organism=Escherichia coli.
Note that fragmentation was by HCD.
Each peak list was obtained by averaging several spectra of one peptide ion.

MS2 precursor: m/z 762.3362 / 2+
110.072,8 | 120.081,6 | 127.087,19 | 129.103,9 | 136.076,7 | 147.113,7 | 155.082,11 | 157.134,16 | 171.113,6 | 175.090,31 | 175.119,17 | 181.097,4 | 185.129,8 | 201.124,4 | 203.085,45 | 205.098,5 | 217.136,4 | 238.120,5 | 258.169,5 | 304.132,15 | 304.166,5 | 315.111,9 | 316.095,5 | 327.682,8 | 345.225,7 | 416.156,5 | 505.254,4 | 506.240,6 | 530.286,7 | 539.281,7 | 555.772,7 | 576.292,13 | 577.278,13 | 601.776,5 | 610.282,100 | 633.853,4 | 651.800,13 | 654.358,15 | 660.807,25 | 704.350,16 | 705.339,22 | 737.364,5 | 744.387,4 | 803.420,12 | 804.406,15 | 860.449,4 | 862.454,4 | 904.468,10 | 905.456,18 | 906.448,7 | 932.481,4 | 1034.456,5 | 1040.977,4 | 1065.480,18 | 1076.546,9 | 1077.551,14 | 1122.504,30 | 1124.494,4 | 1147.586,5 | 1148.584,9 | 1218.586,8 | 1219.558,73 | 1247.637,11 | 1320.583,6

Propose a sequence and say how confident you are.
AMTPGC[Carboxymethyl]TVQAC[Carboxymethyl]GLR
Confidence: 99%
Competing matches: none

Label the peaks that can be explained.
b2+ 203.09; a2+ 175.09; y6+ 705.34; y8+ 905.46; y1+ 175.12; b3+ 304.13; y7+ 804.41; y5+ 577.28; y8+ isotope 906.45; y3+ 345.23; y4+ 506.24; internal-PGC[Carboxymethyl] 316.10; y11-H2O++ 601.78

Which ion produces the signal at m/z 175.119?
m/z 175.119 is assigned as y1+, that is, the last residue (R), charge 1+.

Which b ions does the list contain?
b2 and b3.